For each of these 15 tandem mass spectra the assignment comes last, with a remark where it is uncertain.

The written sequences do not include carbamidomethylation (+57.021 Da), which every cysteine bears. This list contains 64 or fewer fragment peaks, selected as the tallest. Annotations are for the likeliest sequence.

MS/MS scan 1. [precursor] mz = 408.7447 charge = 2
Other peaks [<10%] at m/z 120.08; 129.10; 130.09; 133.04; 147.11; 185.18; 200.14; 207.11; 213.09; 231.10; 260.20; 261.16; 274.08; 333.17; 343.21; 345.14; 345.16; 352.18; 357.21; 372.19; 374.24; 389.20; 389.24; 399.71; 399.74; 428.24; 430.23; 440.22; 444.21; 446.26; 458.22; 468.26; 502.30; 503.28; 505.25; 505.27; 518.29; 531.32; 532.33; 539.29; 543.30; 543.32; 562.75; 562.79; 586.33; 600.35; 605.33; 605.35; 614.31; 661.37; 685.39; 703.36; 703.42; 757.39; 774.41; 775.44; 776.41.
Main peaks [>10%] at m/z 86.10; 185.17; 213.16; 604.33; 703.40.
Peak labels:
- y1, 147.11
- y2, 260.20
- y3, 374.24
- y4, 503.28
- y5, 604.33
- y6, 703.40
- b2, 213.16
- y1-H2O, 129.10
- y1-NH3, 130.09
- y3-NH3, 357.21
- y5-H2O, 586.33
- y6-H2O, 685.39
- y6-H2O++, 343.21
- b5-H2O, 539.29
- a2, 185.17
- p-H2O++, 399.74
- TEN internal, 345.14
- VTEN internal, 444.21
- imm(L/I), 86.10
Possible sequences:
  LVTENLK: confident
Calculated mass: 815.4753 Da

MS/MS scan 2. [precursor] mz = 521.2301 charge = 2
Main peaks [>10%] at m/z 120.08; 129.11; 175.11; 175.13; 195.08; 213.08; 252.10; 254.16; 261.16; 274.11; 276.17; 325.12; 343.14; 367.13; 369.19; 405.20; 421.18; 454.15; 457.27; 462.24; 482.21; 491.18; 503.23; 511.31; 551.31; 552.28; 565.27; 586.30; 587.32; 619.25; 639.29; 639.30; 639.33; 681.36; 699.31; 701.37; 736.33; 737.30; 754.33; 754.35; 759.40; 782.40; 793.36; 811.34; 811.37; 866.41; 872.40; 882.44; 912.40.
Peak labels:
- y2, 276.17
- y3, 405.20
- y4, 552.28
- y5, 639.30
- y6, 754.33
- y7, 811.37
- y8, 912.40
- y6-H2O, 736.33
- y6-NH3, 737.30
- y7-H2O, 793.36
- b2-H2O, 213.08
Possible sequences:
  [Acetyl]-STGDSFETR: confident
Calculated mass: 1040.4411 Da

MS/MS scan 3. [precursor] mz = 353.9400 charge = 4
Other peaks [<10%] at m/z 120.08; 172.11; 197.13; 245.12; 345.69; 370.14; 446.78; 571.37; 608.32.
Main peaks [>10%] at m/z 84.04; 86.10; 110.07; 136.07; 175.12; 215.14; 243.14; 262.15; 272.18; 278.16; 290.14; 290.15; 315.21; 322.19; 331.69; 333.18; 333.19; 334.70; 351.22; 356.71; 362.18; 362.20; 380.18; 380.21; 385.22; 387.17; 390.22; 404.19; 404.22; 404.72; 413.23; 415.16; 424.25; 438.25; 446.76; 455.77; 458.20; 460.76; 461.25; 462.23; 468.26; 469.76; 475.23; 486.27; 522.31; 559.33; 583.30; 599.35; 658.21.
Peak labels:
- y1, 175.12
- y2, 290.14
- y3, 404.19
- y4, 475.23
- b2, 243.14
- b6++, 331.69
- b8++, 469.76
- y3-NH3, 387.17
- y4-NH3, 458.20
- b3-H2O, 362.18
- b8-H2O++, 460.76
- b8-NH3++, 461.25
- a2, 215.14
- imm(E-H2O), 84.04
- imm(L/I), 86.10
- imm(H), 110.07
- imm(Y), 136.07
Possible sequences:
  EIHKPGYLANDR: probable
Calculated mass: 1411.7208 Da

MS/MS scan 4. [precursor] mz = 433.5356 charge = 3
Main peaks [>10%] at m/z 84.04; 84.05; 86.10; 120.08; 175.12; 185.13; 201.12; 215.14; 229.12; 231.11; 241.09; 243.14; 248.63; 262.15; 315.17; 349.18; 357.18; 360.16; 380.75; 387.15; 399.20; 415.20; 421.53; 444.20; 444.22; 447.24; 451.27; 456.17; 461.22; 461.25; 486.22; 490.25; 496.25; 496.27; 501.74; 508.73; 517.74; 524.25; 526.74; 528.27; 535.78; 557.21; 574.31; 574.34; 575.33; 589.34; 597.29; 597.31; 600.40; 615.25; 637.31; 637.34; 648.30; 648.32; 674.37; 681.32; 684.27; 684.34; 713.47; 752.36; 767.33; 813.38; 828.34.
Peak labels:
- y2, 262.15
- y3, 349.18
- y4, 496.25
- y5, 597.29
- y6, 684.34
- y7, 813.38
- b2, 229.12
- b3, 357.18
- b4, 486.22
- b5, 615.25
- y9-H2O++, 526.74
- b6-H2O, 684.27
- a2, 201.12
- QEE internal, 387.15
- imm(L/I), 86.10
- imm(F), 120.08
Possible sequences:
  DIQEESTFSSR: confident
Calculated mass: 1297.5786 Da

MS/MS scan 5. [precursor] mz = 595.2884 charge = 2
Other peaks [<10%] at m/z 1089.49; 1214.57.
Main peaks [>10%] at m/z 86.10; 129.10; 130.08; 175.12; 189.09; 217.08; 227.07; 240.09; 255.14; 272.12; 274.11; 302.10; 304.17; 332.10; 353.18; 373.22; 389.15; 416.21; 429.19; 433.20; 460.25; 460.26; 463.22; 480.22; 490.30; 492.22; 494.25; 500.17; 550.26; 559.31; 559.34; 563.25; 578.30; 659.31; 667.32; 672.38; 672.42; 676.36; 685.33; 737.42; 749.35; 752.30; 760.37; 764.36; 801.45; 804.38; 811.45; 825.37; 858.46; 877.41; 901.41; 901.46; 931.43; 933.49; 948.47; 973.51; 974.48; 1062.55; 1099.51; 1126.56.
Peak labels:
- y3, 373.22
- y4, 460.25
- y6, 672.42
- y7, 801.45
- y8, 858.46
- y9, 973.51
- b2, 217.08
- b3, 332.10
- b5-H2O, 500.17
- a2, 189.09
- imm(L/I), 86.10
Possible sequences:
  SEDGEIVSTPR: confident
Calculated mass: 1188.5622 Da

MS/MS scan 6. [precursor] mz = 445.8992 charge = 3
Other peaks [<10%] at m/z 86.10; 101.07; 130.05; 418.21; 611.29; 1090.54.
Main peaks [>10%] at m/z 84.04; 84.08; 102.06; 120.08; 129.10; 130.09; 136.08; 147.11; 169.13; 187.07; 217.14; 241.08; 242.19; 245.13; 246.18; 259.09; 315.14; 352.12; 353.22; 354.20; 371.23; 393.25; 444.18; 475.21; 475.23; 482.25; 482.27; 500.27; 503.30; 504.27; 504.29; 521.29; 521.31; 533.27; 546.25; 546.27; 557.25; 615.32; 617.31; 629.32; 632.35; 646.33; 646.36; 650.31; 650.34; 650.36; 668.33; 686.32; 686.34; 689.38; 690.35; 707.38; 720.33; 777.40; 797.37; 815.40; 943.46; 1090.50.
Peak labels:
- y1, 147.11
- y2, 246.18
- y3, 393.25
- y4, 521.31
- y5, 650.36
- y6, 707.38
- y6++, 354.20
- b2, 242.19
- b3, 371.23
- b4, 500.27
- b5, 629.32
- b6, 686.34
- b7, 815.40
- b8, 943.46
- b9, 1090.50
- y1-NH3, 130.09
- y4-NH3, 504.29
- y5-H2O, 632.35
- y6-H2O, 689.38
- y6-NH3, 690.35
- b3-H2O, 353.22
- b4-H2O, 482.27
- b6-H2O, 668.33
- b7-H2O, 797.37
- EG internal, 187.07
- EE-H2O internal, 241.08
- EE internal, 259.09
- GEQ internal, 315.14
- EGEQ internal, 444.18
- imm(E-H2O), 84.04
- imm(K-NH3), 84.08
- imm(L/I), 86.10
- imm(Q), 101.07
- imm(E), 102.06
- imm(F), 120.08
Possible sequences:
  KLEEEGEQFVK: confident
Calculated mass: 1334.6718 Da

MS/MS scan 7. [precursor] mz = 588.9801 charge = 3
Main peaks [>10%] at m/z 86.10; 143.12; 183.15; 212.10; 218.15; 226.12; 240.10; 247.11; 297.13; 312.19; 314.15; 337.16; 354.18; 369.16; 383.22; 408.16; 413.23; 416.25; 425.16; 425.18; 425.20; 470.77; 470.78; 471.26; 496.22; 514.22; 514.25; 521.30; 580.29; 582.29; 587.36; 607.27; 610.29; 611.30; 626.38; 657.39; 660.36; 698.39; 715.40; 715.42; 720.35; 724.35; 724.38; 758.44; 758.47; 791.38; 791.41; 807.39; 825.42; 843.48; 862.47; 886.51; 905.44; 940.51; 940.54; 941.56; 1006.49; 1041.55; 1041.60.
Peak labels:
- y2, 218.15
- y6, 587.36
- y7, 715.42
- y8, 843.48
- y9, 940.51
- y9++, 470.77
- y10, 1041.55
- y10++, 521.30
- b5, 514.22
- b7, 724.35
- b8, 825.42
- y7-NH3, 698.39
- b2-H2O, 240.10
- b3-H2O, 297.13
- b4-H2O, 425.18
- b5-H2O, 496.22
- b8-H2O, 807.39
- b9-NH3, 905.44
- PIT internal, 312.19
- PQQ internal, 354.18
- imm(L/I), 86.10
Possible sequences:
  EQGQAPITPQQGQALAK: probable
Calculated mass: 1763.9166 Da

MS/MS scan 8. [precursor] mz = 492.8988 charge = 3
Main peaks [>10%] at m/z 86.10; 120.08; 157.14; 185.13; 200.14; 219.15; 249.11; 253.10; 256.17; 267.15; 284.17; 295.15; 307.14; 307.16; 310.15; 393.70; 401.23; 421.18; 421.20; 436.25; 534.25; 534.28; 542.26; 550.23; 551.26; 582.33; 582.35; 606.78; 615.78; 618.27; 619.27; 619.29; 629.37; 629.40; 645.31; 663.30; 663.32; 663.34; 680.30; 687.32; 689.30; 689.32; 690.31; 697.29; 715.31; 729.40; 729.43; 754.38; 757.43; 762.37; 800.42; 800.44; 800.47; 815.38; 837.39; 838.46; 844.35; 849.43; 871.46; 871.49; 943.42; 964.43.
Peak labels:
- y2, 307.14
- y3, 421.18
- y5, 663.32
- y6, 762.37
- y7, 849.43
- y8, 964.43
- y9++, 551.26
- y10++, 615.78
- y11++, 689.30
- b6, 715.31
- b8, 943.42
- y5-H2O, 645.31
- y10-H2O++, 606.78
- y11-H2O++, 680.30
- b6-H2O, 697.29
- a2, 219.15
- a6, 687.32
- imm(L/I), 86.10
- imm(F), 120.08
Possible sequences:
  VFEHDSVELNCK: confident
Calculated mass: 1475.6715 Da

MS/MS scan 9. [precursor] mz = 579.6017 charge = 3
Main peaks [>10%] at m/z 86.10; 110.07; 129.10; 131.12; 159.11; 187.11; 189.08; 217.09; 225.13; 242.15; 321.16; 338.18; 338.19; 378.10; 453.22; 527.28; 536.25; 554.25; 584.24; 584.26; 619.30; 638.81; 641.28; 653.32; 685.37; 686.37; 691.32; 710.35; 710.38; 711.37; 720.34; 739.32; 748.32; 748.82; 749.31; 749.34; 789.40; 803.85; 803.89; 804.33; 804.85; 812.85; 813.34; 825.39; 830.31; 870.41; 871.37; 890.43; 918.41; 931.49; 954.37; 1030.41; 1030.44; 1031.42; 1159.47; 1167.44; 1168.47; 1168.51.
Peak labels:
- y2, 338.18
- y4, 554.25
- y5, 653.32
- y6, 710.35
- y8, 1030.41
- y9, 1167.44
- y9++, 584.24
- y11++, 691.32
- y12++, 748.32
- b2, 242.15
- y2-NH3, 321.16
- y4-H2O, 536.25
- y12-H2O++, 739.32
- y13-NH3++, 803.85
- b2-NH3, 225.13
- imm(L/I), 86.10
- imm(H), 110.07
Possible sequences:
  IQNTLHCCGVTDYR: confident
Calculated mass: 1735.7770 Da

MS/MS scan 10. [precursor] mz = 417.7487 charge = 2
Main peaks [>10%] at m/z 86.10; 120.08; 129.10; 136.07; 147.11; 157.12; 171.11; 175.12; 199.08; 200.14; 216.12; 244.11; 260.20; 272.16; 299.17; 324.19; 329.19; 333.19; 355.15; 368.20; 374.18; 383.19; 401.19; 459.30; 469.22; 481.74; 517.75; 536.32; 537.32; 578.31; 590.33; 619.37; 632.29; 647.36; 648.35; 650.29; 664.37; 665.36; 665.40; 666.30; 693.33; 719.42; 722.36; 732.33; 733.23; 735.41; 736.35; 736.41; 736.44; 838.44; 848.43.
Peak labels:
- y1, 175.12
- y4, 536.32
- y5, 664.37
- y6, 735.41
- b2, 171.11
- b3, 299.17
- imm(Y), 136.07
Possible sequences:
  VAQYVVR: possible

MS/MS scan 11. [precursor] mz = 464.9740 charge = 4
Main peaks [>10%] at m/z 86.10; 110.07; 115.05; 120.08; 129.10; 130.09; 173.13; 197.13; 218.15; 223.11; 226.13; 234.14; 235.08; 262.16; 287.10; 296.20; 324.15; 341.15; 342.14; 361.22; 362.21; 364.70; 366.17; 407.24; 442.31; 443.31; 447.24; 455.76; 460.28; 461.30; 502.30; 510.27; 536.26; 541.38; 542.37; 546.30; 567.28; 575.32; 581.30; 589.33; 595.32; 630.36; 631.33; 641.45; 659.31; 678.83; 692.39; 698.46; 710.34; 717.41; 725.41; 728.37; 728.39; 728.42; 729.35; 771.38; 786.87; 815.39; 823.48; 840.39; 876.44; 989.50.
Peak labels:
- y2, 234.14
- y7, 876.44
- y8, 989.50
- y11++, 678.83
- y12++, 729.35
- y13++, 786.87
- y14++, 815.39
- y1-H2O, 129.10
- y6-NH3++, 366.17
- imm(L/I), 86.10
- imm(H), 110.07
- imm(F), 120.08
Possible sequences:
  IGGGDTTEHIQTHFESK: possible
  LGGGDTTEHIQTHFESK: possible
Leucine and isoleucine cannot be told apart here.

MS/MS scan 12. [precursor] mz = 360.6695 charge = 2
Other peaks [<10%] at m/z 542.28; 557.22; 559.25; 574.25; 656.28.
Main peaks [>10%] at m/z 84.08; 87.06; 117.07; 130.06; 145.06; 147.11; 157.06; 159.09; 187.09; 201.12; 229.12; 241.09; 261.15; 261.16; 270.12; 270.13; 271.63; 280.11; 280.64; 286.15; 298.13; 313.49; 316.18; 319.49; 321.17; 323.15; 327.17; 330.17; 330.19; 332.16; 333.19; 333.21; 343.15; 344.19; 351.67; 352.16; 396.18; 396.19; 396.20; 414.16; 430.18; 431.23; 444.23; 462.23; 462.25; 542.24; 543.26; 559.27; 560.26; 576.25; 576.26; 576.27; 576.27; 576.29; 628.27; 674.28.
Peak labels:
- y1, 147.11
- y2, 333.19
- y3, 462.23
- y5, 576.27
- y6++, 332.16
- b2, 145.06
- y3-H2O, 444.23
- y5-NH3, 559.25
- y6-H2O++, 323.15
- b4-H2O, 241.09
- a2, 117.07
- p-NH3++, 352.16
- imm(K-NH3), 84.08
- imm(W), 159.09
Possible sequences:
  GSGGEWK: possible

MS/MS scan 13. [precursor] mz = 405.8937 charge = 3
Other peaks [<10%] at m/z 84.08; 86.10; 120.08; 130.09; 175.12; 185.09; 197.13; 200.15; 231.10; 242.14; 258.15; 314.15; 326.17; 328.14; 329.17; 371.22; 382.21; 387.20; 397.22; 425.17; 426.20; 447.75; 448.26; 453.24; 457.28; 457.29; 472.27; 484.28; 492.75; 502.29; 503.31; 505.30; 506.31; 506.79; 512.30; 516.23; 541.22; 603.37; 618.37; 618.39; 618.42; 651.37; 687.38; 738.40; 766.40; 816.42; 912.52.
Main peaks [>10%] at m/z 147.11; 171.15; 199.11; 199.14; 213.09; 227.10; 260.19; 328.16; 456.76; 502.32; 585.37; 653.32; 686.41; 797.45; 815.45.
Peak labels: no assignments
Possible sequences: no confident match

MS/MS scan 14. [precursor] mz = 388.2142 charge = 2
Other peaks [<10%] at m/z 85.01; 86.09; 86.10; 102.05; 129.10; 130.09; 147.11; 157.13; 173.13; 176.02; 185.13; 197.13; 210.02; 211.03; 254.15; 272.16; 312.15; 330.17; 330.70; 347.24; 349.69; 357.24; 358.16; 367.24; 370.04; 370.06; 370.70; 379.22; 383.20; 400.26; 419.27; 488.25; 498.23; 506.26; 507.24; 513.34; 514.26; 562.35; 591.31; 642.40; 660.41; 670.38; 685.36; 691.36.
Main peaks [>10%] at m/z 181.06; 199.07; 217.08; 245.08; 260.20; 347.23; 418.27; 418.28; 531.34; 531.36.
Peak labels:
- y1, 147.11
- y2, 260.20
- y3, 347.23
- y4, 418.27
- y5, 531.36
- y6++, 330.70
- b2, 245.08
- b3, 358.16
- y1-H2O, 129.10
- y1-NH3, 130.09
- y4-H2O, 400.26
- y5-H2O, 513.34
- b5-H2O, 498.23
- a2, 217.08
- a3, 330.17
- LA-CO internal, 157.13
- LA internal, 185.13
- LAS-H2O internal, 254.15
- LAS internal, 272.16
- imm(L/I), 86.09
- imm(E), 102.05
Possible sequences:
  DELASLK: probable
Calculated mass: 774.4123 Da

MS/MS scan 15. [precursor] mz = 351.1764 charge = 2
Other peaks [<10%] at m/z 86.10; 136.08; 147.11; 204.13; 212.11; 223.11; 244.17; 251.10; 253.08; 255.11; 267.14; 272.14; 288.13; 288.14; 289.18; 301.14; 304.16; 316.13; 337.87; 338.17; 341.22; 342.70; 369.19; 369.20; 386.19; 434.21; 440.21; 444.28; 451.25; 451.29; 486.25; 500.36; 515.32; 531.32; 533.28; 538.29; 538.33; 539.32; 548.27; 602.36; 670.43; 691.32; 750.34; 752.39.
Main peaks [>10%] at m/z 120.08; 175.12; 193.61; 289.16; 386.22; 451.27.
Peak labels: no assignments
Possible sequences: none found

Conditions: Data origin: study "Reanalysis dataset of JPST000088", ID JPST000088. The sample is from Homo sapiens. The digesting enzyme was trypsin. What were the spectra measured on? TripleTOF 5600.